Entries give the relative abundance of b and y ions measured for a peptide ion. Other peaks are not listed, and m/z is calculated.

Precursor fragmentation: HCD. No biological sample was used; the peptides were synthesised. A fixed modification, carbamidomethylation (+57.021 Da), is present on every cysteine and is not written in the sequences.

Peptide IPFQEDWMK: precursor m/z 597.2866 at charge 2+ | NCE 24
- 147.113	50 = y1
- 211.144	50 = b2
- 278.153	10 = y2
- 358.213	10 = b3
- 464.233	50 = y3
- 492.218	50 = y7++
- 540.745	1000 = y8++
- 579.260	20 = y4
- 708.302	40 = y5
- 730.341	30 = b6
- 836.361	70 = y6
- 916.420	10 = b7
- 983.429	150 = y7
- 1047.460	10 = b8
- 1080.482	120 = y8

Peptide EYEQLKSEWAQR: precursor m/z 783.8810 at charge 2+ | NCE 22
- 175.119	167 = y1
- 293.113	83 = b2
- 303.178	83 = y2
- 374.215	125 = y3
- 422.156	83 = b3
- 550.214	208 = b4
- 560.294	292 = y4
- 573.307	250 = y9++
- 637.828	417 = y10++
- 663.298	333 = b5
- 689.337	167 = y5
- 719.360	500 = y11++
- 776.369	1000 = y6
- 791.393	83 = b6
- 878.425	83 = b7
- 904.464	583 = y7
- 1007.468	125 = b8
- 1017.548	250 = y8
- 1145.606	83 = y9
- 1193.547	42 = b9

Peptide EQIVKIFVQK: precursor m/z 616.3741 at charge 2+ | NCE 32
- 147.113	410 = y1
- 258.108	1000 = b2
- 275.171	270 = y2
- 371.193	370 = b3
- 374.240	200 = y3
- 381.747	60 = y6++
- 431.281	70 = y7++
- 470.261	90 = b4
- 487.823	150 = y8++
- 521.308	350 = y4
- 551.853	110 = y9++
- 598.356	50 = b5
- 634.392	380 = y5
- 711.440	110 = b6
- 762.487	630 = y6
- 858.508	80 = b7
- 861.556	670 = y7
- 957.577	110 = b8
- 974.640	440 = y8
- 1085.635	50 = b9
- 1102.698	10 = y9

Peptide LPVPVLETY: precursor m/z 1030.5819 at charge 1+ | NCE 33
- 182.081	40 = y1
- 211.144	320 = b2
- 283.129	240 = y2
- 310.213	990 = b3
- 407.265	210 = b4
- 412.171	30 = y3
- 506.334	410 = b5
- 525.255	70 = y4
- 619.418	150 = b6
- 721.377	1000 = y6
- 748.460	170 = b7
- 820.445	40 = y7
- 849.508	50 = b8
- 917.498	50 = y8

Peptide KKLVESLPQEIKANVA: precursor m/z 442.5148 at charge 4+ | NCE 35
- 129.102	1000 = b2++
- 189.123	130 = y2
- 257.197	150 = b2
- 299.700	20 = b5++
- 343.216	100 = b6++
- 370.281	100 = b3
- 399.758	380 = b7++
- 448.284	130 = b8++
- 469.350	160 = b4
- 485.272	150 = y9++
- 502.298	170 = y5
- 512.313	120 = b9++
- 576.835	200 = b10++
- 598.392	200 = b5
- 615.382	120 = y6
- 633.377	90 = b11++
- 685.424	310 = b6
- 697.424	40 = b12++
- 732.943	90 = b13++
- 744.425	70 = y7
- 789.964	200 = b14++
- 798.508	720 = b7
- 895.561	20 = b8
- 1023.620	30 = b9
- 1152.662	40 = b10
- 1265.746	20 = b11

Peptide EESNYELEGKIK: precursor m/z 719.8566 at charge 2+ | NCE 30
- 147.113	670 = y1
- 259.092	510 = b2
- 260.197	450 = y2
- 346.124	100 = b3
- 445.313	610 = y4
- 574.356	490 = y5
- 590.814	530 = y10++
- 687.440	760 = y6
- 816.483	1000 = y7
- 979.546	840 = y8
- 1093.589	290 = y9
- 1180.621	710 = y10

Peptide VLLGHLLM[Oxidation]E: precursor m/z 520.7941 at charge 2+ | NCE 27
- 148.060	130 = y1
- 213.160	510 = b2
- 295.096	210 = y2
- 326.244	20 = b3
- 373.750	20 = b7++
- 408.180	30 = y3
- 414.718	40 = y7++
- 447.267	60 = b8++
- 471.260	50 = y8++
- 520.324	100 = b5
- 633.408	110 = b6
- 658.323	70 = y5
- 715.344	240 = y6
- 746.492	180 = b7
- 828.428	1000 = y7
- 893.528	90 = b8
- 941.512	200 = y8